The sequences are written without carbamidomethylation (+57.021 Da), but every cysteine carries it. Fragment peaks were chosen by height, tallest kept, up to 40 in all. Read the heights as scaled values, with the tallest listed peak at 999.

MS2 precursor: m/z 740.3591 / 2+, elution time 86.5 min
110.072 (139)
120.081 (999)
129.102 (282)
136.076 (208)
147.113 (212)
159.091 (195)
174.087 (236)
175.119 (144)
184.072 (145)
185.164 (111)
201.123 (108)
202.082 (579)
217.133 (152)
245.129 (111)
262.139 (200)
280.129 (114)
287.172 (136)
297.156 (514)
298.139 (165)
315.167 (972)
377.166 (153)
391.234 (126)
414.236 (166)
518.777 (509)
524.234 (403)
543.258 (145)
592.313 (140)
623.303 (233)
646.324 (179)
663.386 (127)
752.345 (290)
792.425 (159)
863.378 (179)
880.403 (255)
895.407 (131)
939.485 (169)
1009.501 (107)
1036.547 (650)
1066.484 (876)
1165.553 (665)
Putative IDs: {"NSIVWQEVFDDK": "confident, 99%"}
Modified residues: none; Error: -0.3 ppm; Share of listed intensity explained: 71%; Bond coverage: 10 of 11; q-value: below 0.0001; Protein's organism: Mus musculus; Order not shown by the fragments: N1-S2
Assignments:
120.081,Imm-F
129.102,y1-H2O
147.113,y1
159.091,Imm-W
174.087,a2
184.072,b2-H2O
201.123,internal-SI
202.082,b2
262.139,y2
287.172,a3
297.156,b3-H2O
298.139,b3-NH3
315.167,b3
377.166,y3
414.236,b4
524.234,y4
543.258,internal-VWQE
623.303,y5
752.345,y6
863.378,y7-NH3
880.403,y7
1066.484,y8
1165.553,y9

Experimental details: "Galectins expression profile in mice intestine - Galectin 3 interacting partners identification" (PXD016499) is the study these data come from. The sample comes from Mus musculus. The sample: strain: C57BL/6; material: jejunum enterocytes. The digesting enzyme was trypsin. Peptide fragmentation: HCD.